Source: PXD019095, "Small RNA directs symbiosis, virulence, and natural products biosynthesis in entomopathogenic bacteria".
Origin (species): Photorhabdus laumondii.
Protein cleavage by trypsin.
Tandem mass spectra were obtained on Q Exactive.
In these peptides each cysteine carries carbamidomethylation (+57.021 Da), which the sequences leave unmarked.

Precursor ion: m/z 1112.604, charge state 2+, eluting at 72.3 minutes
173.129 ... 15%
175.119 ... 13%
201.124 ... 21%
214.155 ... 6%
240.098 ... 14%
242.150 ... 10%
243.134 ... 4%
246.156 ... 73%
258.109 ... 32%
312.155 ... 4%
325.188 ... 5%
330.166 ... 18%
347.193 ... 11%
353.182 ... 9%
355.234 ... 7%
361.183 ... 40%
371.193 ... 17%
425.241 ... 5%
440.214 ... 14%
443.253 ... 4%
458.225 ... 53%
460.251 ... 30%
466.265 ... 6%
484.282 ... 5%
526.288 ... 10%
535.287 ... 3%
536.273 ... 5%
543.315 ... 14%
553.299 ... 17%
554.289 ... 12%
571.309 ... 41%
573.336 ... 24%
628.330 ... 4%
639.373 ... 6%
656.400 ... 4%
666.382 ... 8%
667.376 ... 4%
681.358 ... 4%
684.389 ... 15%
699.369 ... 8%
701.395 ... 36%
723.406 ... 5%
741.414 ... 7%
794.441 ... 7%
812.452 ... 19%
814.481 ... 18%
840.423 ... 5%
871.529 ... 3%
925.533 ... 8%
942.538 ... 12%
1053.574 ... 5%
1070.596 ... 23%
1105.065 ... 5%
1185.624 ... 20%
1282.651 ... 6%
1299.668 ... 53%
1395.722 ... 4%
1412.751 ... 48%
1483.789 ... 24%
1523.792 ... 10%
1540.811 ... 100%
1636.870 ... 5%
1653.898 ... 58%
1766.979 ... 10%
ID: SLEQILGALNDQQIQIVDAR, confident, 99%
Modified residues: none | Chemical formula: C95H162N28O33 | Theoretical neutral mass: 2223.1859 Da | Share of listed intensity explained: 91% | Bond coverage: 18 of 19 | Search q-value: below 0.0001 | Protein match: 3-mercaptopyruvate sulfurtransferase (sseA, A0A6L9JHC4) | Residues: 155-174 | Taxon: Photorhabdus laumondii
Fragment annotation: a2 at 173.129, y1 at 175.119, b2 at 201.124, internal QI-CO at 214.155, internal EQ-H2O at 240.098, internal QI at 242.150, internal LE at 243.134, y2 at 246.156, internal EQ at 258.109, b3-H2O at 312.155, b3 at 330.166, internal LEQ-H2O at 353.182, internal QIL at 355.234, y3 at 361.183, internal LEQ at 371.193, b4-H2O at 440.214, b4 at 458.225, y4 at 460.251, internal LEQI at 484.282, a5 at 543.315, b5-H2O at 553.299, b5-NH3 at 554.289, b5 at 571.309, y5 at 573.336, a6 at 656.400, b6-H2O at 666.382, b6-H2O isotope at 667.376, b6 at 684.389, y6 at 701.395, b7-H2O at 723.406, b7 at 741.414, b8-H2O at 794.441, b8 at 812.452, y7 at 814.481, b9 at 925.533, y8 at 942.538, y9-NH3 at 1053.574, y9 at 1070.596, y10 at 1185.624, y11 at 1299.668, y12-NH3 at 1395.722, y12 at 1412.751, y13 at 1483.789, y14 at 1540.811, y15-NH3 at 1636.870, y15 at 1653.898, y16 at 1766.979